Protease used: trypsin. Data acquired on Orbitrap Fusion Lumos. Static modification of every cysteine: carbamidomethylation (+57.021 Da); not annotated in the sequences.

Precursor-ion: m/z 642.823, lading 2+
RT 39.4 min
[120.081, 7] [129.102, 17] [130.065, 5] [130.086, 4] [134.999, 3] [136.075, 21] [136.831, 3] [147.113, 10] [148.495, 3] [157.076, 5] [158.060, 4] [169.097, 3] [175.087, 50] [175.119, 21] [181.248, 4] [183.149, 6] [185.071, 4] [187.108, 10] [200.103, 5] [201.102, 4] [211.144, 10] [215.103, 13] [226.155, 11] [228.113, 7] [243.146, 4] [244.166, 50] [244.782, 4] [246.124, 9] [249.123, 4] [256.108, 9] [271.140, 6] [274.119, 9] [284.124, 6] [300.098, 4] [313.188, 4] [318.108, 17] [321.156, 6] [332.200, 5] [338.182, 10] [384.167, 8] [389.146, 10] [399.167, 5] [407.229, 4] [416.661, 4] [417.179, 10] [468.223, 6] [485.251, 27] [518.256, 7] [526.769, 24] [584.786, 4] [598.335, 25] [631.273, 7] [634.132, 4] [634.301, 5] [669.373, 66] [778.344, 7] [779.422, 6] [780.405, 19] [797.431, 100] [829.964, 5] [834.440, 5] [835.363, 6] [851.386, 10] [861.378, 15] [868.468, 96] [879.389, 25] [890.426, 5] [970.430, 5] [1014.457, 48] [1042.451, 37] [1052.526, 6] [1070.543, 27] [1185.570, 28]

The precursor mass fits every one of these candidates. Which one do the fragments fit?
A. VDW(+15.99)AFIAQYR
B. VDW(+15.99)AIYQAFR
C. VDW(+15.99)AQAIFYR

Candidate C. Matching the b and y ions to the spectrum gives 8 for A, 7 for B and 11 for C.

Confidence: highly likely, 90%
Interpreted peaks:
  175.12 y1
  338.18 y2
  485.25 y3
  598.34 y4
  669.37 y5
  797.43 y6
  868.47 y7
  1070.54 y8
  1185.57 y9
  215.10 b2
  417.18 b3
  321.16 y2-NH3
  468.22 y3-NH3
  780.41 y6-NH3
  399.17 b3-H2O
  187.11 a2
  200.10 internal AQ
  246.12 internal W(+15.99)A-CO
  271.14 internal AQA
  274.12 internal W(+15.99)A
  313.19 internal QAI
  318.11 internal DW(+15.99)
  332.20 internal AIF
  389.15 internal DW(+15.99)A
  120.08 immonium F
  136.08 immonium Y